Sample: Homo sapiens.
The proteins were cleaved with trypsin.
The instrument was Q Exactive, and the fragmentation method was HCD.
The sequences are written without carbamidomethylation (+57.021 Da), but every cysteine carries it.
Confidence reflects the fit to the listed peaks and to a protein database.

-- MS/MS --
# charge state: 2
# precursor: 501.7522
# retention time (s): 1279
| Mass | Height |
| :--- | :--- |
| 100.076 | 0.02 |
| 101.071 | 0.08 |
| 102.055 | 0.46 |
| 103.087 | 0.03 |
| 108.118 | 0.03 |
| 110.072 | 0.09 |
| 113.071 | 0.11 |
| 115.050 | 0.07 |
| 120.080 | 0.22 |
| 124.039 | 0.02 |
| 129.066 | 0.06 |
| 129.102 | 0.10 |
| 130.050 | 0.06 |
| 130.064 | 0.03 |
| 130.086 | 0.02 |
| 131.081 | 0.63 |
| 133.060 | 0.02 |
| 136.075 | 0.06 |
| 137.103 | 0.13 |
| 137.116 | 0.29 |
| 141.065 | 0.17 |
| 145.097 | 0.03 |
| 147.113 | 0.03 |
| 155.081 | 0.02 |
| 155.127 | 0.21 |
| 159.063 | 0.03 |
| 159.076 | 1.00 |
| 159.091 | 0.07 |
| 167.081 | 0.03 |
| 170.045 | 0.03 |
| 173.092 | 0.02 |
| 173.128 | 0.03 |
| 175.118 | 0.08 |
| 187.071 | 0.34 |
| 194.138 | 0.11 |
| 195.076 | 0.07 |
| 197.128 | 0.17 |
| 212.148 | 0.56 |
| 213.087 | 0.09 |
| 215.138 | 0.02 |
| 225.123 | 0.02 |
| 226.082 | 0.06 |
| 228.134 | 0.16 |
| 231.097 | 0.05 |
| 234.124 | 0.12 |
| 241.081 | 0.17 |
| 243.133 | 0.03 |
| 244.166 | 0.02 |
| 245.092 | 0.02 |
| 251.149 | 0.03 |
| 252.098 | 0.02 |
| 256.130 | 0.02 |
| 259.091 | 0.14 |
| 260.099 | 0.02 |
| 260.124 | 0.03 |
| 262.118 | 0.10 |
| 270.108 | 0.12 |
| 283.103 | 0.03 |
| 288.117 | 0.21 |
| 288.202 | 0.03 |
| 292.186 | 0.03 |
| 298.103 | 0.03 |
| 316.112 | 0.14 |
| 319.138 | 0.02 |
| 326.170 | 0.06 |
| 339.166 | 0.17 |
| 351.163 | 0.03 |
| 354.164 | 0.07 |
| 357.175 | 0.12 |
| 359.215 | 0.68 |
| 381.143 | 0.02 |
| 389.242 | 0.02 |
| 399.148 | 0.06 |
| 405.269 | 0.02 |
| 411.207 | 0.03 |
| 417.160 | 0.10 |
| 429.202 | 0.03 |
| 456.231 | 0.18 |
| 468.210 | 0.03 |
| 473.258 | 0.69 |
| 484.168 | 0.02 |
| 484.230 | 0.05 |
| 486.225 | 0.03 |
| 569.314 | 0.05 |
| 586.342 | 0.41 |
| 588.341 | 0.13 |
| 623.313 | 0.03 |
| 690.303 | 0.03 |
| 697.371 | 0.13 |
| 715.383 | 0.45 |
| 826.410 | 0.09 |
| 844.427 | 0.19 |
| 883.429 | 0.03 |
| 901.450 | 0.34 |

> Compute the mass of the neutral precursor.
By the relation M = (m/z − 1.00728) × 2, M is 1001.490 Da.

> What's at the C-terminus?
It is lysine (K).

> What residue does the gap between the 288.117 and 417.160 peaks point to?
Subtraction gives 129.043, which matches the residue mass of glutamate (E) (129.043).

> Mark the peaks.
y1 +K(+8): 155.13
y2 +G: 212.15
y3 +F: 359.22
y4 +N: 473.26
y5 +I: 586.34
y6 +E: 715.38
y7 +E: 844.43
y8 +G: 901.45
b2 +TG: 159.08
b3 +E: 288.12
b4 +E: 417.16
y1-H2O: 137.12
y2-H2O: 194.14
y4-NH3: 456.23
y5-NH3: 569.31
y6-H2O: 697.37
y7-H2O: 826.41
y8-H2O: 883.43
b2-H2O: 141.07
b3-H2O: 270.11
b4-H2O: 399.15
a2: 131.08
a3: 260.12
int GE: 187.07
int EI-CO: 215.14
int EI-H2O: 225.12
int IN: 228.13
int EE-CO: 231.10
int NF-CO: 234.12
int EE-H2O: 241.08
int EI: 243.13
int EE: 259.09
int NF: 262.12
int GEE-H2O: 298.10
int GEE: 316.11
int NFG: 319.14
int EIN-H2O: 339.17
int EIN: 357.18
immonium E: 102.06
immonium F: 120.08

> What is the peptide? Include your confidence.
TGEEINFGK(+8)
Assignment confidence: 99%
Competing matches: -